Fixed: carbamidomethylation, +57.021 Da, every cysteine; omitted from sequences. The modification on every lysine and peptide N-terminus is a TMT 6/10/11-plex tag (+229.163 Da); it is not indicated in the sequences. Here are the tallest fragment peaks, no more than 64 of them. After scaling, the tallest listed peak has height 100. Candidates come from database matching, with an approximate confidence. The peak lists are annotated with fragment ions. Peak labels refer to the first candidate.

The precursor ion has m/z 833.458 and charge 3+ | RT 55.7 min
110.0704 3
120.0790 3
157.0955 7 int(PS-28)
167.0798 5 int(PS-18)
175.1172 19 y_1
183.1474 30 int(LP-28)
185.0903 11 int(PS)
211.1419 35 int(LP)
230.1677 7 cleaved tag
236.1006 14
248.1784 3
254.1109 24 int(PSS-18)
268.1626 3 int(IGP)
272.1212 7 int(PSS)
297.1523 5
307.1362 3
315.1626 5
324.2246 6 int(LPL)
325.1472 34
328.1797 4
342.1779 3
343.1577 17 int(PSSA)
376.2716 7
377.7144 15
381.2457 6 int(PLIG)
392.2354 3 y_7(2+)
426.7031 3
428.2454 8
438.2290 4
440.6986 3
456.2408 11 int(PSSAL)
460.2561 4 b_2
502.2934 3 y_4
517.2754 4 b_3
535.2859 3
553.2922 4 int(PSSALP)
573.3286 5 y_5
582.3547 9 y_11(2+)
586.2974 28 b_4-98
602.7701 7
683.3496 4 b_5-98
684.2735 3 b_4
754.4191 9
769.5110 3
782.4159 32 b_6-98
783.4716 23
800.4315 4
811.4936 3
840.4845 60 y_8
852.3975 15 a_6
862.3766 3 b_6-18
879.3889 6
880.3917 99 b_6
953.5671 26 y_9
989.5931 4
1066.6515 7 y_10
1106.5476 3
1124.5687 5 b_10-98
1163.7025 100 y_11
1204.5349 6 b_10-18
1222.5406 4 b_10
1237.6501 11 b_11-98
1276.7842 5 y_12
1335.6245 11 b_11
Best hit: TEGS[+79.9663]PVPSSALPLIGPLAVIDR
Chance of being right: 99%
Elemental formula: C106[13C]4H186N26[15N]O36P
Calculated monoisotopic mass: 2497.3396 Da
Explained intensity: 78%
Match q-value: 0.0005
Protein match: Zinc finger protein 462 isoform X1 (znf462, A0AC58IBT6)
Precursor neutral mass: 2497.352 Da
Order taken from the database: T1-E2, P5-V6, P7-A10, P16-L17, V19-D21

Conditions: The sample comes from Danio rerio. The study asks how loss of the fatty acid elongase elovl6 rewires lipid and glucose metabolism in zebrafish liver. Livers of wild-type and elovl6 knockout fish (three fish pooled per sample, three samples per genotype) were analysed by transcriptomics, TMT proteomics and TMT phosphoproteomics. These runs are high-pH fractions of one TMT-labelled, phosphopeptide-enriched pool holding both genotypes. Sample conditions: material: liver; extract: IMAC phosphopeptide enrichment; tmt mix: wild type and elovl6 knockout livers. enzyme=trypsin. MS/MS on Q Exactive Plus, fragmentation by HCD.